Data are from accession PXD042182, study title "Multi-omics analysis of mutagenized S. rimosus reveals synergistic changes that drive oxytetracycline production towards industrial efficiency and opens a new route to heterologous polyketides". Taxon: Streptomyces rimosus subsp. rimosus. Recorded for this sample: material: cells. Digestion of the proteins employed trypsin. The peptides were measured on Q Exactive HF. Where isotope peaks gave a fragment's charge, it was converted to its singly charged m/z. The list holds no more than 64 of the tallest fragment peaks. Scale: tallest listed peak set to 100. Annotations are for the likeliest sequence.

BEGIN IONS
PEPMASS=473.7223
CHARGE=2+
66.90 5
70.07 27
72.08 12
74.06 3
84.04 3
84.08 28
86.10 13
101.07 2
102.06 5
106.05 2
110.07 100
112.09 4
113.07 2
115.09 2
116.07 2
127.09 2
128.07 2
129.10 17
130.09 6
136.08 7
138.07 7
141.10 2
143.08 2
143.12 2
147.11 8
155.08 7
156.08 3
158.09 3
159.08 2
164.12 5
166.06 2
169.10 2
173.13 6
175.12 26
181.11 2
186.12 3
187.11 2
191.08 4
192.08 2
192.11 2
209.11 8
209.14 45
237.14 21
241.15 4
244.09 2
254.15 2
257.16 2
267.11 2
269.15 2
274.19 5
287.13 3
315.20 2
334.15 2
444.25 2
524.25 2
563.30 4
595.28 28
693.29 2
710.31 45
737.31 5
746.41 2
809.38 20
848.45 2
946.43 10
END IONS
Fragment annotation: y1 +R = 175.12, y4 +GYE = 524.25, y5 +A = 595.28, y6 +D = 710.31, y7 +V = 809.38, b2 +HV = 237.14, y1-NH3 = 158.09, y2-NH3 = 287.13, y6-NH3 = 693.29, b3-H2O = 334.15, a2 = 209.14, prec = 946.43, internal-DAG = 244.09, imm. V = 72.08, imm. E-H2O = 84.04, imm. E = 102.06, imm. H = 110.07, imm. R-NH3 = 112.09, imm. Y = 136.08
Rank 1: HVDAGYER
Confidence: 0.99
Mods: none; Elemental formula: C40H59N13O14; Precursor error: -0.4 ppm; Explained intensity: 61%; Protein: Urocanate hydratase (hutU, A0ABY3Z790); Precursor neutral mass: 945.430 Da